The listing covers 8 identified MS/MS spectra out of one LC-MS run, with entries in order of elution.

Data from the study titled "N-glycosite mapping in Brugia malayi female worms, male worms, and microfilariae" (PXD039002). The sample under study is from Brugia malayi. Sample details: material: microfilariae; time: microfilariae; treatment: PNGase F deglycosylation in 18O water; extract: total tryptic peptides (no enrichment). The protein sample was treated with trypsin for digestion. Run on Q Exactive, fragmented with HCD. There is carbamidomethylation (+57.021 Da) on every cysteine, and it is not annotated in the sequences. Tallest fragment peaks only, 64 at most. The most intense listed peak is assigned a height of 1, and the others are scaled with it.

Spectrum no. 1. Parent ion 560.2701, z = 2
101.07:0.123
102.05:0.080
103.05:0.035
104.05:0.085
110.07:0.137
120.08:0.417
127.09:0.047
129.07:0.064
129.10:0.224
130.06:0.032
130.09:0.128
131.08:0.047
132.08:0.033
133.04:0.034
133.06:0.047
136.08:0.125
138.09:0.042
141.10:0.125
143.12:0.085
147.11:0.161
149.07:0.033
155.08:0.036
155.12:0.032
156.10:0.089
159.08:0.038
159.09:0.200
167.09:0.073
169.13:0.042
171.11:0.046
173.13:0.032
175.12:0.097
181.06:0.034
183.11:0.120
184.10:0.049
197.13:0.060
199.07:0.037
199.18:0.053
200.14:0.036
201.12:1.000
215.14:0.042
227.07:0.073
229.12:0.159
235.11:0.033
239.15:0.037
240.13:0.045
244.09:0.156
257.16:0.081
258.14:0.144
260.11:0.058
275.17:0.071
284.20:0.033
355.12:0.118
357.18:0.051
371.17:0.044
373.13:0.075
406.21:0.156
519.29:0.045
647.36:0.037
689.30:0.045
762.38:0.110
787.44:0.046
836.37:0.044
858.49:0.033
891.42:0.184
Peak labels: 147.11 y1 +K; 275.17 y2 +Q; 406.21 y3 +M; 519.29 y4 +I; 647.36 y5 +Q; 762.38 y6 +D; 891.42 y7 +E; 229.12 b2 +DL; 129.10 y1-H2O; 130.09 y1-NH3; 257.16 y2-H2O; 258.14 y2-NH3; 201.12 a2; 355.12 int(EDQ-H2O); 357.18 int(DQI); 373.13 int(EDQ); 101.07 imm. Q; 102.05 imm. E; 104.05 imm. M
First choice: DLEDQIMQK
ID confidence: secure, 99%
Lower-ranked matches: n/a
PTMs: none | Elemental formula: C46H78N12O18S | Error: -1.9 ppm | Cleavages seen: 7 of 8

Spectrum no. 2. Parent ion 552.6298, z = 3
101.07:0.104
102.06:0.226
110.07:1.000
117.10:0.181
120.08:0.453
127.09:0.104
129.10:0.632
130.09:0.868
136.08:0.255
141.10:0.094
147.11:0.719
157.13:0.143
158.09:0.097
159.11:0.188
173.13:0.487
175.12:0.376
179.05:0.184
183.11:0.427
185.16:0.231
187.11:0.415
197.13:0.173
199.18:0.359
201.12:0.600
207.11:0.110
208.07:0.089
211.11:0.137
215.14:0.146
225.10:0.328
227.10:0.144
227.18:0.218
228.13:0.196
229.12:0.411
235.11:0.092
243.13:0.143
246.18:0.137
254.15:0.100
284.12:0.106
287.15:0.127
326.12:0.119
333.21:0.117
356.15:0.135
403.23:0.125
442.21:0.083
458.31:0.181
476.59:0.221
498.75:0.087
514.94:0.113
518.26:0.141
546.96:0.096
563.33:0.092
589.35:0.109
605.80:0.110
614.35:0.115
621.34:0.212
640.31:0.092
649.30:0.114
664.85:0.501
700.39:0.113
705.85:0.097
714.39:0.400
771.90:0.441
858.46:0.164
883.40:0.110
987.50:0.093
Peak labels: 147.11 y1 +K; 246.18 y2 +V; 333.21 y3 +S; 621.34 y10++; 664.85 y11++ +S; 714.39 y12++ +V; 476.59 y12+++; 771.90 y13++ +D; 514.94 y13+++; 229.12 b2 +LD; 605.80 b10++; 705.85 b12++ +LS; 129.10 y1-H2O; 130.09 y1-NH3; 215.14 y4-NH3++; 211.11 b2-H2O; 201.12 a2; 546.96 prec-NH3+++; 159.11 int(VS-CO); 187.11 int(VS); 225.10 int(SH); 227.10 int(PE); 243.13 int(EL); 356.15 int(PEE); 102.06 imm. E; 110.07 imm. H; 120.08 imm. F
First choice: LDVSHFRPEELSVK
ID confidence: secure, 99%
Lower-ranked matches: n/a
PTMs: none | Elemental formula: C74H118N20O23 | Error: -0.2 ppm | Cleavages seen: 8 of 13

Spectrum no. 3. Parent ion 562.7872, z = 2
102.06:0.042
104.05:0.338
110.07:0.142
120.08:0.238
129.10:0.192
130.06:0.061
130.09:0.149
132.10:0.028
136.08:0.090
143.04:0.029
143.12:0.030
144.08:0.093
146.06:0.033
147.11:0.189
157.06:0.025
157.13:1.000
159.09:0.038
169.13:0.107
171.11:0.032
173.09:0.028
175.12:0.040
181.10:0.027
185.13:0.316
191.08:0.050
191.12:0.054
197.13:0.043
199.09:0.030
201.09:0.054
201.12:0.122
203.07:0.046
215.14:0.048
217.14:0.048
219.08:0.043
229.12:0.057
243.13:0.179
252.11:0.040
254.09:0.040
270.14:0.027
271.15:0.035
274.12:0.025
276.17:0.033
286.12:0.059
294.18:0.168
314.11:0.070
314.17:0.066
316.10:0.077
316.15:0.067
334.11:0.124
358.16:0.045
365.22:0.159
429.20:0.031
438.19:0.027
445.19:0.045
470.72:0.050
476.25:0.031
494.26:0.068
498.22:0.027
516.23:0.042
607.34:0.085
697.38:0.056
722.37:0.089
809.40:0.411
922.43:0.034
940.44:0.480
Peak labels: 147.11 y1 +K; 294.18 y2 +F; 365.22 y3 +A; 494.26 y4 +E; 607.34 y5 +L; 722.37 y6 +D; 809.40 y7 +S; 940.44 y8 +M; 470.72 y8++; 185.13 b2 +AL; 129.10 y1-H2O; 130.09 y1-NH3; 276.17 y2-H2O; 476.25 y4-H2O; 922.43 y8-H2O; 157.13 a2; 173.09 int(EA-CO); 191.08 int(MS-CO); 201.09 int(EA); 201.12 int(DL-CO); 203.07 int(SD); 215.14 int(LE-CO); 219.08 int(MS); 229.12 int(DL); 243.13 int(LE); 314.17 int(LEA); 316.10 int(MSD-H2O); 316.15 int(SDL); 334.11 int(MSD); 358.16 int(DLE); 429.20 int(DLEA); 445.19 int(SDLE); 102.06 imm. E; 104.05 imm. M; 120.08 imm. F
First choice: ALMSDLEAFK
ID confidence: secure, 99%
Lower-ranked matches: n/a
PTMs: none | Elemental formula: C50H81N11O16S | Error: +1.3 ppm | Cleavages seen: 8 of 9

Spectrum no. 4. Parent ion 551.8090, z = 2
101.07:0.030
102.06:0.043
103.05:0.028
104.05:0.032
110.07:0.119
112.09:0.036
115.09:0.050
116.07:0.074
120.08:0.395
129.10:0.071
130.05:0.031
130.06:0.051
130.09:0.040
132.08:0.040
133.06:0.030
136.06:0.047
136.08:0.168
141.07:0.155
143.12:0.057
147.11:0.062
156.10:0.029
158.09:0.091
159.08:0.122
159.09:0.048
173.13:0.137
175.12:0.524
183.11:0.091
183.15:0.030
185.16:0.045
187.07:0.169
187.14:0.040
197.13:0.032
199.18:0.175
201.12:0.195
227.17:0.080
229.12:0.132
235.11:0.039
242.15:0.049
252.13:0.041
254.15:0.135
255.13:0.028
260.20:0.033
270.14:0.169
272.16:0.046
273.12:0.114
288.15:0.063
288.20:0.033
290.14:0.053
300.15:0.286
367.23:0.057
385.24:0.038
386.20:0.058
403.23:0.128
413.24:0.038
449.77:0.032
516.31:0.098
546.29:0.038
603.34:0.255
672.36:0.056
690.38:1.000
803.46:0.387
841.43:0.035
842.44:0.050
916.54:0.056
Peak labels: 175.12 y1 +R; 290.14 y2 +D; 403.23 y3 +L; 516.31 y4 +I; 603.34 y5 +S; 690.38 y6 +S; 803.46 y7 +L; 916.54 y8 +L; 187.07 b2 +AD; 300.15 b3 +L; 413.24 b4 +L; 158.09 y1-NH3; 273.12 y2-NH3; 386.20 y3-NH3; 672.36 y6-H2O; 449.77 y8-H2O++; 159.08 a2; 272.16 a3; 385.24 a4; 173.13 int(LS-CO); 183.11 int(LS-H2O); 199.18 int(LL-CO); 201.12 int(LS); 227.17 int(LL); 229.12 int(DL); 270.14 int(LSS-H2O); 288.15 int(LSS); 112.09 imm. R-NH3
First choice: ADLLSSILDR
ID confidence: secure, 99%
Lower-ranked matches: n/a
PTMs: none | Elemental formula: C47H83N13O17 | Error: +0.4 ppm | Cleavages seen: 8 of 9

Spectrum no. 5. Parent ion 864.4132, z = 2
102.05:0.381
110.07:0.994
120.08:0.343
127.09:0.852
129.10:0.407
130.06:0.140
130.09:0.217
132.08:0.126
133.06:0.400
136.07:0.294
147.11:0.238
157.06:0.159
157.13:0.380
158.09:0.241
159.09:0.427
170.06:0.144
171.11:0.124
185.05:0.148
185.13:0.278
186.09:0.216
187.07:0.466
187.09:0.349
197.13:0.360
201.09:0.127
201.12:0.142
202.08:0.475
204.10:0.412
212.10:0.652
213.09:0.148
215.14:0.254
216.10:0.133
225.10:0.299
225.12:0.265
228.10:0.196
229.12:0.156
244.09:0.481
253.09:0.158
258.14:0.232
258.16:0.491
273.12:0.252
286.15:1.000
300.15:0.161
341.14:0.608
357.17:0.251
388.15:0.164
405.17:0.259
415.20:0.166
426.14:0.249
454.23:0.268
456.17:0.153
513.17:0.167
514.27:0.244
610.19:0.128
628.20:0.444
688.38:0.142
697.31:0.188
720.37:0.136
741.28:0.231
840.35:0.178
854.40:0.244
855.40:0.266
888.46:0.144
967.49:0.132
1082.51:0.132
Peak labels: 147.11 y1 +K; 688.38 y6; 888.46 y8 +AE; 720.37 y13++; 426.14 b3 +(ac)-MDH; 513.17 b4 +S; 628.20 b5 +D; 741.28 b6 +L; 840.35 b7 +V; 129.10 y1-H2O; 130.09 y1-NH3; 258.14 y2-H2O; 610.19 b5-H2O; 855.40 prec-H2O++; 300.15 int(VAE); 102.05 imm. E; 110.07 imm. H
First choice: (ac)-MDHSDLVAELGEIEK
ID confidence: secure, 99%
Lower-ranked matches: n/a
PTMs: acetylation on the N-terminus | Elemental formula: C73H118N18O28S | Error: +2.0 ppm | Cleavages seen: 8 of 14

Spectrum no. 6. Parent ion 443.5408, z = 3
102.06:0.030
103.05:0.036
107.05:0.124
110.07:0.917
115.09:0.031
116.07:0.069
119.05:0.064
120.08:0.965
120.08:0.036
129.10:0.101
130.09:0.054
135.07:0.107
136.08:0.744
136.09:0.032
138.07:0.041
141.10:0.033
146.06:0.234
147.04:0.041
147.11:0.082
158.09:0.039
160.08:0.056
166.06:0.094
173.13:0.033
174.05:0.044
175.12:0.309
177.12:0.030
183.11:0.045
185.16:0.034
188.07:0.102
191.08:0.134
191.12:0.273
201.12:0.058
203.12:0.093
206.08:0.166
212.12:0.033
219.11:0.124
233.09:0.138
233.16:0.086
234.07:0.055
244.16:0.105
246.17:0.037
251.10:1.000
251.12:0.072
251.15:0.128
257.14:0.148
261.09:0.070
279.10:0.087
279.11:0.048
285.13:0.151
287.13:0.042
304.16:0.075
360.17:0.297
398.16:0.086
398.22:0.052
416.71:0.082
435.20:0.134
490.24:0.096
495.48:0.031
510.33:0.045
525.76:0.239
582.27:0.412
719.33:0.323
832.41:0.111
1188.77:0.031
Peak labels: 175.12 y1 +R; 304.16 y2 +E; 435.20 y3 +M; 582.27 y4 +F; 719.33 y5 +H; 360.17 y5++; 832.41 y6 +I; 416.71 y6++; 490.24 y7++ +F; 525.76 y8++ +A; 279.10 b2 +DY; 158.09 y1-NH3; 287.13 y2-NH3; 261.09 b2-H2O; 251.10 a2; 191.12 int(AF-CO); 219.11 int(AF); 251.12 int(FM-CO); 251.15 int(IH); 257.14 int(HF-CO); 279.11 int(FM); 285.13 int(HF); 398.22 int(FIH); 102.06 imm. E; 110.07 imm. H; 120.08 imm. F; 136.08 imm. Y
First choice: DYAFIHFMER
ID confidence: secure, 99%
Lower-ranked matches: n/a
PTMs: none | Elemental formula: C62H85N15O16S | Error: -1.0 ppm | Cleavages seen: 8 of 9

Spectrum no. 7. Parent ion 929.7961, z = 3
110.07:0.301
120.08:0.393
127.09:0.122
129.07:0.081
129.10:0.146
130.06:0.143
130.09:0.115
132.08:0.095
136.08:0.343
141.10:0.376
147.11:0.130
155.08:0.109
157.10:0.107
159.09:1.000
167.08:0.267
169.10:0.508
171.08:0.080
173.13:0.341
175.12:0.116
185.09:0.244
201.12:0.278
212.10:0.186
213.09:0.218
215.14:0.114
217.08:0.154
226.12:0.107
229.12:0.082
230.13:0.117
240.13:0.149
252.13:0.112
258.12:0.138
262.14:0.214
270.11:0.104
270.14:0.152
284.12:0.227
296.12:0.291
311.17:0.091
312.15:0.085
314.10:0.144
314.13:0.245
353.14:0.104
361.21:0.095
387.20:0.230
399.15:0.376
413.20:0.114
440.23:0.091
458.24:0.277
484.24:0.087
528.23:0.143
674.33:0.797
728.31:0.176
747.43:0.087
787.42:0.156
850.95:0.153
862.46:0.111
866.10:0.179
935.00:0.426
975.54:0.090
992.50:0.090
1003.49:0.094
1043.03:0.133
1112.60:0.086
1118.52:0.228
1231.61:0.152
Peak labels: 147.11 y1 +K; 262.14 y2 +D; 361.21 y3 +V; 674.33 y6 +PSE; 787.42 y7 +L; 1003.49 y9 +DT; 1118.52 y10 +D; 1231.61 y11 +L; 201.12 b2 +SI; 387.20 b3 +W; 458.24 b4 +A; 129.10 y1-H2O; 130.09 y1-NH3; 440.23 b4-H2O; 173.13 a2; 270.11 int(GPD); 296.12 int(PDT-H2O); 311.17 int(PNV); 314.13 int(PDT); 413.20 int(PSEV); 528.23 int(PSEVD); 120.08 imm. F; 159.09 imm. W
First choice: SIWAFGPDTTGPNVLLDDTLPSEVDK
ID confidence: probable, 90%
Lower-ranked matches: n/a
PTMs: none | Elemental formula: C125H191N29O43 | Error: +0.5 ppm | Cleavages seen: 11 of 25
Probably mixed in: GSITSVQAIYVPADDLTDPAPATTFAHLDATTVLSR [z=4] - 175.12 y1; 747.43 y7; 862.46 y8; 975.54 y9; 1112.60 y10

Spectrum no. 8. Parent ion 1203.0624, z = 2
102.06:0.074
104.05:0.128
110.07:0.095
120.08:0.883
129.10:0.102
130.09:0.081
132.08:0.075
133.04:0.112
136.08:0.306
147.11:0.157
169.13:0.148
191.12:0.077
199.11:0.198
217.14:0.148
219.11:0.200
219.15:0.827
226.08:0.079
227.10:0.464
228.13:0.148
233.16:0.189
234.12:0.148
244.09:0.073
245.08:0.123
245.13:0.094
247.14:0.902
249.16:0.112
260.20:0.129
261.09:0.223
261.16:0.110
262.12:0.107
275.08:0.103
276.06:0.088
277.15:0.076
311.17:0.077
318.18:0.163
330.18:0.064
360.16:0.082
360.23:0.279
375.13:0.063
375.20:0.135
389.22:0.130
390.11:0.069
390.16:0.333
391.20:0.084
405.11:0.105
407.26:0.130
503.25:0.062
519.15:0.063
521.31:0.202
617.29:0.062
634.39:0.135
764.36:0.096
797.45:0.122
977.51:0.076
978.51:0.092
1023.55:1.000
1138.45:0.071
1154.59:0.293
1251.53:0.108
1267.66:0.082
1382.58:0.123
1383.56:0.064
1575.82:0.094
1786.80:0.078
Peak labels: 147.11 y1 +K; 260.20 y2 +I; 407.26 y3 +F; 521.31 y4 +N; 634.39 y5 +L; 797.45 y6 +Y; 1023.55 y8 +PE; 1154.59 y9 +M; 1267.66 y10 +L; 247.14 b2 +VF; 360.23 b3 +I; 1138.45 b9; 1251.53 b10 +L; 1382.58 b11 +M; 129.10 y1-H2O; 130.09 y1-NH3; 219.15 a2; 199.11 int(PE-CO); 217.14 int(IM-CO); 226.08 int(EN-H2O); 227.10 int(PE); 228.13 int(LN); 233.16 int(FI-CO); 234.12 int(NF-CO); 244.09 int(EN); 245.08 int(DE); 245.13 int(IM); 249.16 int(YL-CO); 261.09 int(ME); 261.16 int(FI); 262.12 int(NF); 275.08 int(NC); 276.06 int(CD); 277.15 int(YL); 375.13 int(MEN); 375.20 int(LNF); 390.11 int(NCD); 390.16 int(PEY); 391.20 int(YLN); 405.11 int(CDE); 503.25 int(PEYL); 519.15 int(ENCD); 617.29 int(PEYLN); 764.36 int(PEYLNF); 102.06 imm. E; 104.05 imm. M; 120.08 imm. F; 133.04 imm. C(cam); 136.08 imm. Y
First choice: VFIMENCDELMPEYLNFIK
ID confidence: secure, 99%
Lower-ranked matches: n/a
PTMs: only the fixed ones | Elemental formula: C109H165N23O32S3 | Error: -2.1 ppm | Cleavages seen: 11 of 18